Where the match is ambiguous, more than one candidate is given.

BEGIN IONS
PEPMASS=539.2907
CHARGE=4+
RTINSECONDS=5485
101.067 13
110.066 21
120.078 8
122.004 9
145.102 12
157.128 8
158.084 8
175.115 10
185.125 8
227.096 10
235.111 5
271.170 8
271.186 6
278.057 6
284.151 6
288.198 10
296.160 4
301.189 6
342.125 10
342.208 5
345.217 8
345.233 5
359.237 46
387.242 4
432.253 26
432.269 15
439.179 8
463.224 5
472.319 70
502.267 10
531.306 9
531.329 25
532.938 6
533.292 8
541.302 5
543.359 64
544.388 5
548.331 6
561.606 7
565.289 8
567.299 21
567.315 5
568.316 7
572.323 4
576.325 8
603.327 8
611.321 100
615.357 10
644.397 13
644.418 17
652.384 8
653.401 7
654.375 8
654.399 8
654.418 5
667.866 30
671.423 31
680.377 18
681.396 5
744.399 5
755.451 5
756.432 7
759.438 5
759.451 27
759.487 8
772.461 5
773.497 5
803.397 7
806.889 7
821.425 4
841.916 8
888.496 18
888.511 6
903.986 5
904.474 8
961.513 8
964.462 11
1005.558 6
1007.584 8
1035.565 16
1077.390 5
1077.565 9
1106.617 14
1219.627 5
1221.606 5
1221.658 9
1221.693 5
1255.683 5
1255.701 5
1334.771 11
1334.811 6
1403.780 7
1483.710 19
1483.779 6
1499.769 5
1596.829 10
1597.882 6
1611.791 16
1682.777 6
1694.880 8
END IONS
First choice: (itraq4)-INK(itraq4)DEFADLC(mmts)QAIALR (high)
Formula: C88[13C]6H156N24[15N]2O27S2
Precursor error: +5.6 ppm
Matched intensity: 44%
Cleavages seen: 11 of 15
Order not shown by the fragments: I1-D4, L15-R16
Peak annotations:
288.20: y2 +LR
359.24: y3 +A
472.32: y4 +I
543.36: y5 +A
671.42: y6 +Q
759.45: b4
888.50: b5 +E
1035.57: b6 +F
1106.62: b7 +A
1221.66: b8 +D
611.32: b8++
667.87: b9++ +L
1483.71: b10 +C(mmts)
1611.79: b11 +Q
841.92: b12++ +A
342.21: y3-NH3
654.40: y6-NH3
803.40: y7-NH3
1077.57: precursor++
387.24: NK(itraq4) internal
Probable co-eluting peptide: (itraq4)-STPHIPEVHIPEDPILQLVSGLR/5 at m/z 539.10, with y4 432.25, b4 567.30, b5 680.38, y7 772.46, b10 1255.68

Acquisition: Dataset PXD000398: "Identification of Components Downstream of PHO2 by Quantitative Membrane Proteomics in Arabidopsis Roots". This sample is of Arabidopsis thaliana origin. Root membrane proteins were digested with trypsin, labelled with iTRAQ 4-plex and fractionated by SCX. LC-MS/MS ran on a Waters Q-TOF Premier (replicate 1) or an AB SCIEX TripleTOF 5600 (replicates 2 and 3). Experimental condition: material: root; fraction: SCX fraction 48. Cleavage enzyme: trypsin. Instrument | TripleTOF 5600.